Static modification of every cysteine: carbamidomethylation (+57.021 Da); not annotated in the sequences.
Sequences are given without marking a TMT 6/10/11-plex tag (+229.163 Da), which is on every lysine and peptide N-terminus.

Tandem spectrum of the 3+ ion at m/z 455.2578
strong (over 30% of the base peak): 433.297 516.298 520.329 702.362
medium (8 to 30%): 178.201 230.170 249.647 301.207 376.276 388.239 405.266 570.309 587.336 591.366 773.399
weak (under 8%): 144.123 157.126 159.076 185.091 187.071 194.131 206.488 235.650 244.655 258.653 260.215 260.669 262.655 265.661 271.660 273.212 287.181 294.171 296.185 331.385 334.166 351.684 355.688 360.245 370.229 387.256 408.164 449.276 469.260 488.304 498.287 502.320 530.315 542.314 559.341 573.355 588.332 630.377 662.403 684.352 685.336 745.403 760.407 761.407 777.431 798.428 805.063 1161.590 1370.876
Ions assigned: {"y1": 376.276, "y2": 433.297, "y3": 520.329, "y3^2": 260.669, "y4": 591.366, "y4^2": 296.185, "y5": 662.403, "y6": 777.431, "b1": 301.207, "b2": 388.239, "b3": 516.298, "b4": 587.336, "b5": 702.362, "b6": 773.399, "y3-H2O": 502.320, "y4-H2O": 573.355, "y4-H2O^2": 287.181, "y6-NH3": 760.407, "b2-H2O": 370.229, "b3-H2O": 498.287, "b4-NH3": 570.309, "b5-H2O": 684.352, "b5-NH3": 685.336, "a1": 273.212, "a2": 360.245, "a3": 488.304, "a4": 559.341, "a6": 745.403, "int(AS)": 159.076, "int(AD)": 187.071, "cleaved tag": 230.170}
Best match: ASQADAASGK (near certain)
Modified residues: only the fixed ones | Chemical formula: C51[13C]8H100N14[15N]2O20 | Share of listed intensity explained: 79% | Cleavages seen: 9 of 9 | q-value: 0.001 | Source protein: D-beta-hydroxybutyrate dehydrogenase, mitochondrial (Bdh1, Q80XN0) | Protein positions: 47-56

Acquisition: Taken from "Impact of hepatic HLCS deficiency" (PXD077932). Sample source (organism): Mus musculus. Recorded for this sample: run type: fraction series; material: liver; genotype: Hlcs floxed; time: 24 h fasted; tmt mix: eGFP-injected control and iCre-injected Hlcs liver knockout; fraction: 16. Digestion: trypsin. Instrument = Orbitrap Fusion Lumos; fragmentation = HCD.